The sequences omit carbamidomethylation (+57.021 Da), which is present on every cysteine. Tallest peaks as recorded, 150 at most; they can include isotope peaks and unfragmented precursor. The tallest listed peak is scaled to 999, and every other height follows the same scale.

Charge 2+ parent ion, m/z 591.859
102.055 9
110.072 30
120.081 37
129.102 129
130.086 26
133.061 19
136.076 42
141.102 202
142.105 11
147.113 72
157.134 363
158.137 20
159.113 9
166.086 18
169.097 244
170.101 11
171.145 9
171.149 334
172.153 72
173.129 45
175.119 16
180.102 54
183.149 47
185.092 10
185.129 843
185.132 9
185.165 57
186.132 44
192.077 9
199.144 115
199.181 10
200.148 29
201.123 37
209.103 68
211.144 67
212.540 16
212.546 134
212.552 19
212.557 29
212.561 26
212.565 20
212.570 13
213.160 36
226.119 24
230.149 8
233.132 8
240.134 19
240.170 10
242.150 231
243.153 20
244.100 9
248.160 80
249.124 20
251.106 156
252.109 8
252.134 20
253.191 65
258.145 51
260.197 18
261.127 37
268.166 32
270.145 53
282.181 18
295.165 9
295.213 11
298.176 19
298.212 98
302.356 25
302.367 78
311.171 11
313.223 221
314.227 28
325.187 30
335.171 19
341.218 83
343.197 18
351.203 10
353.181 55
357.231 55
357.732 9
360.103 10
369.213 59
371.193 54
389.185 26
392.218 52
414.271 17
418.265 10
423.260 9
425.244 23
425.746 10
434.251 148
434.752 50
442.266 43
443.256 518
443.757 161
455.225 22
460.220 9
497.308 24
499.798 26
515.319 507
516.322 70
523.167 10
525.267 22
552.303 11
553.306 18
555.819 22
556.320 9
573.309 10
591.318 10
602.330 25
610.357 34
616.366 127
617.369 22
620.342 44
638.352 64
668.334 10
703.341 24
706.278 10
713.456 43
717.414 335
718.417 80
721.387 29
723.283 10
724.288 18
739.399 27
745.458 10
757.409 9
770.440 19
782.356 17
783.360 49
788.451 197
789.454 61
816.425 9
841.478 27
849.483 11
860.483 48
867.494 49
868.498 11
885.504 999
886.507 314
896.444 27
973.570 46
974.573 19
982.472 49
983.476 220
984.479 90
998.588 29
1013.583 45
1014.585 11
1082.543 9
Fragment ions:
y1 147.113
y2 248.160
y4 418.265
y5 515.319
y6 616.366
y7 717.414
y8 788.451
y9 885.504
y9^2+ 443.256
y10 998.588
y10^2+ 499.798
b2 185.129
b3 298.212
y1-H2O 129.102
y1-NH3 130.086
y2-H2O 230.149
y5-H2O 497.308
y8-H2O 770.440
y9-H2O 867.494
y9-H2O^2+ 434.251
a2 157.134
internal PA-CO 141.102
internal PA 169.097
internal IP-CO 183.149
internal IP 211.144
internal PAT-H2O 252.134
internal PGI 268.166
internal PAT 270.145
internal IPA 282.181
internal TPGI 369.213
internal PATT 371.193
internal PATTPG 525.267
internal PA-CO 13C 142.105
a2 13C 158.137
internal PA 13C 170.101
b2 13C 186.132
y9-H2O^2+ 13C 434.752
y9^2+ 13C 443.757
y5 13C 516.322
y6 13C 617.369
y7 13C 718.417
y8 13C 789.454
y9-H2O 13C 868.498
y9 13C 886.507
Peptide: ALIPATTPGITK (prob. 0.99)
PTMs: none | Chemical formula: C54H95N13O16 | Calculated monoisotopic mass: 1181.7020 Da | Cleavages seen: 9 of 11 | Observed mass: 1181.703 Da | Order not shown by the fragments: A1-L2, G9-I10

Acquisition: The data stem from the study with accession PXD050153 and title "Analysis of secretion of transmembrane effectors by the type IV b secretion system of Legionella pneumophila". The sample analysed here came from Legionella pneumophila. The sample was digested using trypsin. Run on Q Exactive, fragmented with HCD.